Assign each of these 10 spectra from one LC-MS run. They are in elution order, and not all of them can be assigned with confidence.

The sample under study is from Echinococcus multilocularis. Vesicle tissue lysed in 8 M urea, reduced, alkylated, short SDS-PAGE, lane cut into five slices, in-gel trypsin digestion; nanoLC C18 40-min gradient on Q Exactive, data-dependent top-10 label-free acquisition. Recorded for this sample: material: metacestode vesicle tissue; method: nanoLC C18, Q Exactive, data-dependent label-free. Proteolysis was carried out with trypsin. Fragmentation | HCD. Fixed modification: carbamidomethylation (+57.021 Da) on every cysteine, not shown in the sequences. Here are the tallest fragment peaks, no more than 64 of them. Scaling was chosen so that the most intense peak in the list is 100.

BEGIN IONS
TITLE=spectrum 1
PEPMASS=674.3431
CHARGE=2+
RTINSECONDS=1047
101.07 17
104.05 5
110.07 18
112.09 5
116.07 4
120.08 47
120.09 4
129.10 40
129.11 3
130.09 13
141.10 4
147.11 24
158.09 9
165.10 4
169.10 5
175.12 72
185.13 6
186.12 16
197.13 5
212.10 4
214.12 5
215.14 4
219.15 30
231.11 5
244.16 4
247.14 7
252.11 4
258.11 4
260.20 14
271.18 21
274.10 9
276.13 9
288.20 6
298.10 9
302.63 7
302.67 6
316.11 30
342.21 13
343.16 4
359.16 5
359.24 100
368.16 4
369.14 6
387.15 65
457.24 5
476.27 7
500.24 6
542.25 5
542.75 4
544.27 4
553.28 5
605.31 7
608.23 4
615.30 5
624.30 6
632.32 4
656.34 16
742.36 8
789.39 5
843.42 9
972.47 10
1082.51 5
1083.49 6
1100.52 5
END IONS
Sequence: VFQETHESELK isolated at M+1, probable, 90%
Protein match: UBX domain-containing protein 4 (EmuJ_000870300, A0A068YCS6)
Matched peaks: immonium Q = 101.07, immonium H = 110.07, immonium F = 120.08, y1-H2O = 129.10, y1-NH3 = 130.09, y1 = 147.11, a2 = 219.15, b2 = 247.14, y2 = 260.20, internal-QET = 359.16, internal-ETH = 368.16, y4 = 476.27, y9-NH3++ = 542.25, y5 = 605.31, y10-H2O++ = 615.30, y10++ = 624.30, b6 = 742.36, y7 = 843.42, y8 = 972.47, y9-H2O = 1082.51, y9-NH3 = 1083.49, y9 = 1100.52

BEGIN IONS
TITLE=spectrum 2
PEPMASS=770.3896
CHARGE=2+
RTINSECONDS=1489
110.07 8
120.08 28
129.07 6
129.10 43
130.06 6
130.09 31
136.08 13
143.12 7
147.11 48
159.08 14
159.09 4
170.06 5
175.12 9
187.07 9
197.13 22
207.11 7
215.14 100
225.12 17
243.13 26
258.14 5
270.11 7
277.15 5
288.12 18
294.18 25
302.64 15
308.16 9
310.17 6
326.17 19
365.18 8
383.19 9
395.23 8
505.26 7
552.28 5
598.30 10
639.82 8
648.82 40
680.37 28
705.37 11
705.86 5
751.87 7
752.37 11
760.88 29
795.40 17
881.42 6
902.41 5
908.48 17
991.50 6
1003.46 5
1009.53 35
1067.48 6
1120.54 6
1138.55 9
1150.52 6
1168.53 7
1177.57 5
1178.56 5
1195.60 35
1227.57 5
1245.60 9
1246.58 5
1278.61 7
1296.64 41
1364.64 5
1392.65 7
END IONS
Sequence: ELTGETLDRETFK isolated at M+1, secure, 99%
Protein match: Repressor of RNA polymerase III transcription MAF1 homolog (EmuJ_001006000, A0A068YC37)
Matched peaks: immonium F = 120.08, y1-H2O = 129.10, y1-NH3 = 130.09, y1 = 147.11, internal-TG = 159.08, internal-GE = 187.07, a2 = 215.14, b2-H2O = 225.12, b2 = 243.13, internal-TGE-H2O = 270.11, y2-NH3 = 277.15, internal-TGE = 288.12, y2 = 294.18, b3-H2O = 326.17, b4-H2O = 383.19, y3 = 395.23, y8++ = 505.26, y10++ = 598.30, y11-H2O++ = 639.82, y11++ = 648.82, y5 = 680.37, y12++ = 705.37, precursor-H2O++ = 760.88, y6 = 795.40, y7 = 908.48, y8 = 1009.53, y10-NH3 = 1178.56, y10 = 1195.60, b11 = 1245.60, y11 = 1296.64

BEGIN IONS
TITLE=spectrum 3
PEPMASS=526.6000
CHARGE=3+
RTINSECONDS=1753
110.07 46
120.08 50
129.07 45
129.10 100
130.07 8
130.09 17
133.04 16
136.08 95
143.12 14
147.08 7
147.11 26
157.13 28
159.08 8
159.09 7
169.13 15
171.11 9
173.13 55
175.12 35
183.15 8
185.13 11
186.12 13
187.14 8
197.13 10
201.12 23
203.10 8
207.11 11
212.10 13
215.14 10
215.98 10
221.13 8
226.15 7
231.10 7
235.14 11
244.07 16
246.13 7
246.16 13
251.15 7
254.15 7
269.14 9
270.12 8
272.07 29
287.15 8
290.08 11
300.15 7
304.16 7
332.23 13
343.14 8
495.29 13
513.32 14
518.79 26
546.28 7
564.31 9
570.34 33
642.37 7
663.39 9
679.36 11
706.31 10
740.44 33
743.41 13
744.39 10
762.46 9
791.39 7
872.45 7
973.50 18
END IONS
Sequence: ECISITETFYGKK isolated at M+2, secure, 99%
Protein match: Aldehyde dehydrogenase (A0A068Y8L2)
Matched peaks: immonium F = 120.08, y1-H2O = 129.10, y1-NH3 = 130.09, immonium C(cam) = 133.04, immonium Y = 136.08, y1 = 147.11, b2-H2O = 272.07, b2 = 290.08, y3 = 332.23, y4 = 495.29, y5 = 642.37, y6 = 743.41, y7 = 872.45, y8 = 973.50

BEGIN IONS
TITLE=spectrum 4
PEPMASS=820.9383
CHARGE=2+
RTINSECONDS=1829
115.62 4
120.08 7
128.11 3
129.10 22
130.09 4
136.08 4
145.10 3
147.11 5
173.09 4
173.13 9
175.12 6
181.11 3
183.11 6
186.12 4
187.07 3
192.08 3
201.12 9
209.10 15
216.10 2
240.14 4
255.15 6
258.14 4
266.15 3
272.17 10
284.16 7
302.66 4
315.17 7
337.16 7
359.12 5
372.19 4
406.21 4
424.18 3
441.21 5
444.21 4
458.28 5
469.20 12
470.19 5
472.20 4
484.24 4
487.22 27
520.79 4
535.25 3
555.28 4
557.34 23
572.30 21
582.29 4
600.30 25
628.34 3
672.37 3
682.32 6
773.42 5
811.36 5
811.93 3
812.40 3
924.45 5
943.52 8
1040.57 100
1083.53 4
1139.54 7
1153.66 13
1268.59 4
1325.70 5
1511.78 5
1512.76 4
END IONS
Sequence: KGEGDIPGLTDVSVPR isolated at M+1, secure, 99%
Protein match: 40S ribosomal protein S6 (EmuJ_000877900, A0A068YG06)
Matched peaks: y1 = 175.12, b2 = 186.12, internal-GE = 187.07, y2-NH3 = 255.15, internal-SVP-H2O = 266.15, y2 = 272.17, internal-SVP = 284.16, b3 = 315.17, internal-GEGD = 359.12, b4 = 372.19, y4 = 458.28, b5-H2O = 469.20, b5-NH3 = 470.19, internal-PGLTD = 484.24, b5 = 487.22, y10++ = 520.79, y5 = 557.34, a6 = 572.30, b6-H2O = 582.29, b6 = 600.30, y6 = 672.37, y7 = 773.42, y9 = 943.52, y10 = 1040.57, b11 = 1083.53, y11 = 1153.66, y13 = 1325.70, y15 = 1511.78

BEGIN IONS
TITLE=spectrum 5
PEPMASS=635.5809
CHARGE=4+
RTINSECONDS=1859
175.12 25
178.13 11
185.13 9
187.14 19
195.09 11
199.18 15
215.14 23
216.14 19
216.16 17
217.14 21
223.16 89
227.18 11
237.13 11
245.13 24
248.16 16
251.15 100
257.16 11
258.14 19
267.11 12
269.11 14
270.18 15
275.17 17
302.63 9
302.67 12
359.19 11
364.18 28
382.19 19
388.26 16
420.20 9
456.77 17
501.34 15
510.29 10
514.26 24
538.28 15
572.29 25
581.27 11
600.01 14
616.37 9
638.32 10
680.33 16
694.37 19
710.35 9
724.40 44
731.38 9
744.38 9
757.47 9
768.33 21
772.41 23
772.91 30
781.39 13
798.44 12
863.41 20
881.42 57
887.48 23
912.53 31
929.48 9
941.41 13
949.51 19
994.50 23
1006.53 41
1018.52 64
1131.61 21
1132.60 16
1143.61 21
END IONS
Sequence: GDASIHVSNIGVLMHGPQPLHETK isolated at M+2, probable, 90%
Protein match: Acetyl coenzyme A hydrolase transferase (EmuJ_001088400, A0A068YM46)
Matched peaks: y2 = 248.16, internal-IGV = 270.18, y3-H2O = 359.19, internal-LMH = 382.19, internal-HGPQ = 420.20, y4 = 514.26, y10++ = 572.29, b6 = 581.27, b7 = 680.33, y12++ = 694.37, y6 = 724.40, y14++ = 772.41, y14++ 13C = 772.91, b9-H2O = 863.41, b9 = 881.42, y17++ = 929.48, y8 = 949.51, b10 = 994.50, y9 = 1006.53, y10 = 1143.61

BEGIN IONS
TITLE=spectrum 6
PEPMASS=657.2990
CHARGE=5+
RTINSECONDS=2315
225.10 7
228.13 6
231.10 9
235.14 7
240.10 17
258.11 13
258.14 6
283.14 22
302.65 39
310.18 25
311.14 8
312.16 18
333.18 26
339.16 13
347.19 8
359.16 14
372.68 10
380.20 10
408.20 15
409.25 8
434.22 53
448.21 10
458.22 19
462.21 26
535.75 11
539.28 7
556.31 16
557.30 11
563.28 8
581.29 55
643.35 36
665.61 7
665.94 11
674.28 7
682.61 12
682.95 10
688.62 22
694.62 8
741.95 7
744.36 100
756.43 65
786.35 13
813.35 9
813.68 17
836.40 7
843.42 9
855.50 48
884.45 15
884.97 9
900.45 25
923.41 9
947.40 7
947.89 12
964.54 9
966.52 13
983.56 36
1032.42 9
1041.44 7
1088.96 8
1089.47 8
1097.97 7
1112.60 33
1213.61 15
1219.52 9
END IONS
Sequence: GNVHSYQHFFTCYHDTSLWGVYFTGEK isolated at M+2, secure, 99%
Protein match: Mitochondrial-processing peptidase subunit beta (EmuJ_000113700, A0A087VZ00)
Matched peaks: internal-HS = 225.10, y2-H2O = 258.14, internal-YF-CO = 283.14, internal-YF = 311.14, y3 = 333.18, y6++ = 372.68, a4 = 380.20, b4 = 408.20, y4 = 434.22, b8++ = 462.21, b9++ = 535.75, y5-H2O = 563.28, y5 = 581.29, b16+++ = 665.61, b16+++ 13C = 665.94, b17+++ = 694.62, y6 = 744.36, b7 = 786.35, b20+++ = 813.35, y7 = 843.42, y8 = 900.45, b8 = 923.41, b15++ = 947.40, b17-H2O++ = 1032.42, b17++ = 1041.44, b18-H2O++ = 1088.96, b18-NH3++ = 1089.47, b18++ = 1097.97, b20++ = 1219.52

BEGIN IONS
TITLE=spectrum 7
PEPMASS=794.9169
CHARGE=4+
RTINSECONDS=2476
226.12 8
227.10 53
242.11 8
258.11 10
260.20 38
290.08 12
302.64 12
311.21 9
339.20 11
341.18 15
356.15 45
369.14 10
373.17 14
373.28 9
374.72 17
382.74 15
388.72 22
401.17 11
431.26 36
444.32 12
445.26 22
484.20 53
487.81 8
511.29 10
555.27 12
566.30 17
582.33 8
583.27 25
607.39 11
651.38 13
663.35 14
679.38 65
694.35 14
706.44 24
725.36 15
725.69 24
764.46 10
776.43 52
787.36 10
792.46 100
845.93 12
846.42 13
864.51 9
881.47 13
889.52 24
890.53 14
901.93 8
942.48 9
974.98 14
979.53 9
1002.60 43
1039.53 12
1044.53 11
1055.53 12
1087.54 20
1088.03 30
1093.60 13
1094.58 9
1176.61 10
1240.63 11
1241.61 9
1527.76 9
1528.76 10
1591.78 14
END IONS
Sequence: LPDKGPAIPLPEEQVGFFM[Oxidation]NDEKYAILK isolated at M+1, probable, 95%
Protein match: Gelsolin (EmuJ_000882300, A0A068Y9I0)
Matched peaks: internal-GPA = 226.12, y2 = 260.20, internal-GPAI = 339.20, internal-PDK = 341.18, internal-PEE = 356.15, y3 = 373.28, y4 = 444.32, b9++ = 445.26, internal-PEEQ = 484.20, b5 = 511.29, internal-PDKGPA = 566.30, y5 = 607.39, a7 = 651.38, b7 = 679.38, y11++ = 694.35, y18+++ = 725.36, y18+++ 13C = 725.69, b8 = 792.46, y14++ = 845.93, y7 = 864.51, b9 = 889.52, b10 = 1002.60, y18-CH4SO++ = 1055.53, y18++ = 1087.54, y18++ 13C = 1088.03, y9 = 1093.60, y10 = 1240.63, y13 = 1591.78

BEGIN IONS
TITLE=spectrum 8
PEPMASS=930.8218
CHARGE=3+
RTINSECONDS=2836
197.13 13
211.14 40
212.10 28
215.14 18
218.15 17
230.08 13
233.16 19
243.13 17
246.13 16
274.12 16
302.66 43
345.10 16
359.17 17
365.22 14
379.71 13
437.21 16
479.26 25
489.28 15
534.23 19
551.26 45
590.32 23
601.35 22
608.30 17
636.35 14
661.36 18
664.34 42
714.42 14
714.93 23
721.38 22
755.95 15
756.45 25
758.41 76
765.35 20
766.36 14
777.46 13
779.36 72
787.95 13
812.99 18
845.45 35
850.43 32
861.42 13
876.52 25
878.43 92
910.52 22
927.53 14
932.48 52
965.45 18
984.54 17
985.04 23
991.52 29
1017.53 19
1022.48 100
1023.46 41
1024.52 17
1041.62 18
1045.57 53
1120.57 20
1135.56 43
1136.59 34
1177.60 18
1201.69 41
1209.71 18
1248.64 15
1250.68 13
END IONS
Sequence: IPPKVNQVFIGSTCLLGDELENFAK isolated at M+1, secure, 99%
Protein match: GCS light chain (EmuJ_000887650, A0A068YG87)
Matched peaks: b2 = 211.14, y2 = 218.15, y3 = 365.22, y4 = 479.26, y5 = 608.30, y6 = 721.38, b7 = 777.46, y7 = 850.43, b8 = 876.52, y8 = 965.45, y9 = 1022.48, y10 = 1135.56, y21++ = 1177.60, y11 = 1248.64

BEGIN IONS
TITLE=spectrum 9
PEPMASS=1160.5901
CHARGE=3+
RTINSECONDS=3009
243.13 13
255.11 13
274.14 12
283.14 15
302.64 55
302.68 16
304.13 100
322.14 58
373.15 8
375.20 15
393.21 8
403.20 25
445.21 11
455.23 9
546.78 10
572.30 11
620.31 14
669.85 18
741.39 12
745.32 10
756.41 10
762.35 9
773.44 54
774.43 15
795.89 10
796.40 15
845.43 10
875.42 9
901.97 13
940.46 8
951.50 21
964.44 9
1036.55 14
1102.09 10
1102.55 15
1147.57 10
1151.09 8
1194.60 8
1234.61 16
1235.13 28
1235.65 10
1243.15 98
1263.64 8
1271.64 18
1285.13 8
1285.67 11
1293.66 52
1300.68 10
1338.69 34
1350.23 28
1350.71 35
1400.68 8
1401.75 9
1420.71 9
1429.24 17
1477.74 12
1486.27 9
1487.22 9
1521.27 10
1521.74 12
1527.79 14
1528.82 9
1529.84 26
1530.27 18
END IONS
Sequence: AYSVSNGTLTPANMGIVIVHDVFGFDINNTRR isolated at M+1, probable, 95%
Protein match: Carboxymethylenebutenolidase homolog (EmuJ_000517350, A0A068XZM5)
Matched peaks: internal-SVS = 274.14, internal-PAN = 283.14, b3-H2O = 304.13, b3 = 322.14, b4-H2O = 403.20, y9++ = 546.78, y10++ = 620.31, y11++ = 669.85, y6-NH3 = 756.41, b8-H2O = 762.35, y6 = 773.44, y13++ = 795.89, y14++ = 845.43, b9-H2O = 875.42, y15++ = 901.97, y16++ = 951.50, y18++ = 1036.55, y19++ = 1102.09, y21++ = 1194.60, y22-NH3++ = 1234.61, y22++ = 1243.15, y23-NH3++ = 1285.13, y23++ = 1293.66, y11 = 1338.69, y24++ = 1350.23, y26-NH3++ = 1420.71, y26++ = 1429.24, y27-NH3++ = 1477.74, y27++ = 1486.27, y28-NH3++ = 1521.27

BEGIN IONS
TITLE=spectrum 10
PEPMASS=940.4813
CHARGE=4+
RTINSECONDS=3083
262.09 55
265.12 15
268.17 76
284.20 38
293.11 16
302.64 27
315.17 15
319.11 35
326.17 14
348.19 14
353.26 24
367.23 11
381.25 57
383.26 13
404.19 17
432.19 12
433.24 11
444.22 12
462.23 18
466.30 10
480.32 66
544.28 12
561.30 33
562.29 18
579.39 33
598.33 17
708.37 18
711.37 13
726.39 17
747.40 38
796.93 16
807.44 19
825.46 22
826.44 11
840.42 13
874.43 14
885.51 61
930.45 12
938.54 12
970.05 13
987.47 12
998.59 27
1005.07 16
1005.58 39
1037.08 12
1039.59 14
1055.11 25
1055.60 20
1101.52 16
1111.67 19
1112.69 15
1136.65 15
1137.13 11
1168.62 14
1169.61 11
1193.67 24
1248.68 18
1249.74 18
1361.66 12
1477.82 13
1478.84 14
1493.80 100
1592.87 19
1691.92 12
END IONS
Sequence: FVSQVFVDGDTEQ[Deamidated]AYPVAIVVPEVETLVQHINSK, uncertain, 55% or FVSQVFVDGDTEQAYPVAIVVPEVETLVQHINSK isolated at M+1, outside chance, 35%
A deamidated peptide is hard to tell from a heavier isotope of the unmodified one.
Protein match: long-chain-fatty-acid--CoA ligase (EmuJ_000078800, A0A087VXW2)
Matched peaks for the first candidate: internal-PVA = 268.17, internal-VAI = 284.20, internal-VSQ = 315.17, internal-VPE = 326.17, y3 = 348.19, internal-PVAI = 381.25, internal-VAIV = 383.26, b4-H2O = 444.22, b4 = 462.23, internal-PVAIV = 480.32, b5-NH3 = 544.28, b5 = 561.30, internal-PVAIVV = 579.39, y5 = 598.33, b6 = 708.37, y6 = 726.39, y13++ = 747.40, y14++ = 796.93, b7 = 807.44, y7 = 825.46, y8 = 938.54, y9 = 1039.59, y10 = 1168.62, y13 = 1493.80, y14 = 1592.87, y15 = 1691.92